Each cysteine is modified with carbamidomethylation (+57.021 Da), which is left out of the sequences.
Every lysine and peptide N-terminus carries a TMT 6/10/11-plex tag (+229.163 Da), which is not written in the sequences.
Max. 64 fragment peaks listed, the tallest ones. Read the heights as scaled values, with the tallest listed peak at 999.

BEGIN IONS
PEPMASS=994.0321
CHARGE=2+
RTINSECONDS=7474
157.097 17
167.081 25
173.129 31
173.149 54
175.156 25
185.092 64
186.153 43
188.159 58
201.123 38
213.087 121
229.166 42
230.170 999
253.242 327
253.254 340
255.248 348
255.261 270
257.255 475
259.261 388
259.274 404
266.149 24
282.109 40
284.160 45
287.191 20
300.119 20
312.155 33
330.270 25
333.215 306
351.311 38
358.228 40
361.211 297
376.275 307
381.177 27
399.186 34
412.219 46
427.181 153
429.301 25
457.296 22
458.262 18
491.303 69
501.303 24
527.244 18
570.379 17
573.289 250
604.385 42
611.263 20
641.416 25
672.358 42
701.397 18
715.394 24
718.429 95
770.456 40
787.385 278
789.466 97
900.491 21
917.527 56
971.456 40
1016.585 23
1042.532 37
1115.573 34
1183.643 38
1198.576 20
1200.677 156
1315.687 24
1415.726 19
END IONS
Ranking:
1. MPDVDPSVQANLDK (firm, 99%)
Chemical formula: C80[13C]8H145N19[15N]2O28S
Theoretical neutral mass: 1986.0498 Da
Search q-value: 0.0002
Neutral mass: 1986.050 Da
Residues whose order the peaks leave open: P6-S7
Identified fragments: y_1 376.28, y_2 491.30, y_3 604.39, y_4 718.43, y_5 789.47, y_6 917.53, y_7 1016.59, y_9 1200.68, b_1 361.21, b_2 458.26, b_3 573.29, b_4 672.36, b_5 787.39, y_4-NH3 701.40, y_6-NH3 900.49, y_9-NH3 1183.64, a_1 333.22, internal PSV-H2O 266.15, internal DPS-H2O 282.11, internal PSV 284.16, internal DPS 300.12, internal PDV 312.16, internal VDPS 399.19, internal PSVQ 412.22, internal PDVD 427.18, internal PDVDPS 611.26, intact tag 230.17

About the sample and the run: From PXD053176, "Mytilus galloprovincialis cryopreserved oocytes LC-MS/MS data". The sample originates from Mytilus galloprovincialis. Conditions of this sample: material: oocytes; multiplexed conditions: seawater control, DMSO 1.5 M, ethylene glycol 1.5 M, each cryoprotectant with flash freezing or monitored slow freezing; fraction: 3. Digestion was done with trypsin. Spectrometer: LTQ Orbitrap Elite.